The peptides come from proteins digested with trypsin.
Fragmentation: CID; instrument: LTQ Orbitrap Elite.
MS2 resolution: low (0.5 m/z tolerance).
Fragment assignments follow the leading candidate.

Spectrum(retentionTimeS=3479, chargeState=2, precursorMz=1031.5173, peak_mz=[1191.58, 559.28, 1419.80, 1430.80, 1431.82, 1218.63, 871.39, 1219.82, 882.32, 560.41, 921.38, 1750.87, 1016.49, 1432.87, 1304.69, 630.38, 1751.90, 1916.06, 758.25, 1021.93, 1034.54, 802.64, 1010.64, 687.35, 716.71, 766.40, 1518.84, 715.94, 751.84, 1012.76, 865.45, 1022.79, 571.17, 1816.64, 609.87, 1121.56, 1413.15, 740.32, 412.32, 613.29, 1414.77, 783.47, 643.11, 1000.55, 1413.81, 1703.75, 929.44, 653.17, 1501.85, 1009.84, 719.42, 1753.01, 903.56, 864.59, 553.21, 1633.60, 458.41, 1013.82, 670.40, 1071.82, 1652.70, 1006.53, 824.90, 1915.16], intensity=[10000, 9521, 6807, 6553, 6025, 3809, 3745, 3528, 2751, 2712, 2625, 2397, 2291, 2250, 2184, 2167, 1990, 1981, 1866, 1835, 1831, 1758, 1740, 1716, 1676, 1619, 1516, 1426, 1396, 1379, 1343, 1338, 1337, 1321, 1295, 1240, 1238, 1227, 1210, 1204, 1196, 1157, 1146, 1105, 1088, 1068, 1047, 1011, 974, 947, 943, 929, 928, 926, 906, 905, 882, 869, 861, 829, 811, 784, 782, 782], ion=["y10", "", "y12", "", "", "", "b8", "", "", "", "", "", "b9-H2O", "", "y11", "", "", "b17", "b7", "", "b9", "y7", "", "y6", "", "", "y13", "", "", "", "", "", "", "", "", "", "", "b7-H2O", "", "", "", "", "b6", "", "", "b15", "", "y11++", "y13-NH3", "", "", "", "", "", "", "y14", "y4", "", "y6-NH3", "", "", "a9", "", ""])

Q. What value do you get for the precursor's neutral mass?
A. Using (m/z − 1.00728) × 2, the mass is 2061.020 Da.

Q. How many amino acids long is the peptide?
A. 18 amino acid residues.

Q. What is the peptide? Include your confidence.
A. {"ISDIDVDLYPEDNDVIVK": "99%"}

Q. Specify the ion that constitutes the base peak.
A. Identity of m/z 1191.58: y10 - the last 10 residues (YPEDNDVIVK), charge 1+.

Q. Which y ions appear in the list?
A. y4, y6, y7, y10, y11, y12, y13 and y14.